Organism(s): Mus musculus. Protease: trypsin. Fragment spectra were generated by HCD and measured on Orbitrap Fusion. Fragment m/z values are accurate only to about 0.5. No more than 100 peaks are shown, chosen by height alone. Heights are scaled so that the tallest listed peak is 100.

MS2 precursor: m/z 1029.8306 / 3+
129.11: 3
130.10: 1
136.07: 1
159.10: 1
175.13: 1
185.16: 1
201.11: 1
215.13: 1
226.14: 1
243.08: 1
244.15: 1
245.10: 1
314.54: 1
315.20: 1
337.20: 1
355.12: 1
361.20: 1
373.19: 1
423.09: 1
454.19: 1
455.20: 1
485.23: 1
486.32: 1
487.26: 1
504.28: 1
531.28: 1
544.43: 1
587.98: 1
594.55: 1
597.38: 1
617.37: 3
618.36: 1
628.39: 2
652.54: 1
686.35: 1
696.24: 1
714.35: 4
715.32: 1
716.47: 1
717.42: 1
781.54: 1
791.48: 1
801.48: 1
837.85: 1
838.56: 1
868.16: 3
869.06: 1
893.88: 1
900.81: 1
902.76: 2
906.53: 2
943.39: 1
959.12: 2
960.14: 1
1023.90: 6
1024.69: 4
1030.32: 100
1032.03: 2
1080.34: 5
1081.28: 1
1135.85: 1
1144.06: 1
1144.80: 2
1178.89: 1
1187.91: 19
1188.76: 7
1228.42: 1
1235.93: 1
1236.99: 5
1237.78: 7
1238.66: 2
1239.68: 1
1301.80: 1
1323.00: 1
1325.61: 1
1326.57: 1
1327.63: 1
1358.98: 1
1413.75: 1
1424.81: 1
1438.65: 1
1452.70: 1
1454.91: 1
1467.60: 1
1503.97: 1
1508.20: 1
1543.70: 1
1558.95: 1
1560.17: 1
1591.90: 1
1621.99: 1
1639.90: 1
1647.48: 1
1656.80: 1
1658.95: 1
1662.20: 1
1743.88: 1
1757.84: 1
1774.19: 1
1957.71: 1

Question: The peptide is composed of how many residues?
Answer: 26 residues long.

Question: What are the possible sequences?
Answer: (-17.03)-QMEDKVSQLEIELEEERTNADLLSER
Conf.: secure

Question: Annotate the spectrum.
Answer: 175.13 y1, 215.13 a2, 226.14 b2-17, 243.08 b2, 355.12 b3-17, 373.19 y3-18, 504.28 y4, 587.98 y10(2+), 597.38 b5-18, 617.37 y5, 618.36 y5 iso1, 652.54 y11(2+), 686.35 a6, 696.24 b6-18, 714.35 b6, 715.32 b6 iso1, 781.54 y13(2+), 801.48 b7, 837.85 y14(2+), 868.16 y22(3+), 902.76 y15(2+), 906.53 y23(3+), 959.12 y16(2+), 1080.34 y18(2+), 1144.06 y19(2+), 1187.91 y20(2+), 1235.93 b21(2+), 1236.99 y21(2+), 1358.98 y23(2+)

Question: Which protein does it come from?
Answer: Cingulin-like protein 1 (Cgnl1, Q6AW69), residues 1061 to 1086.

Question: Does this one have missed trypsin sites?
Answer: missed=2; after K5 and R17.

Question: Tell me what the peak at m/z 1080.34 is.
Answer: Ion y18(2+) is the peak at m/z 1080.34: the last 18 residues (LEIELEEERTNADLLSER), charge 2+.

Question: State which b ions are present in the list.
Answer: b2, b6, b7 and b21.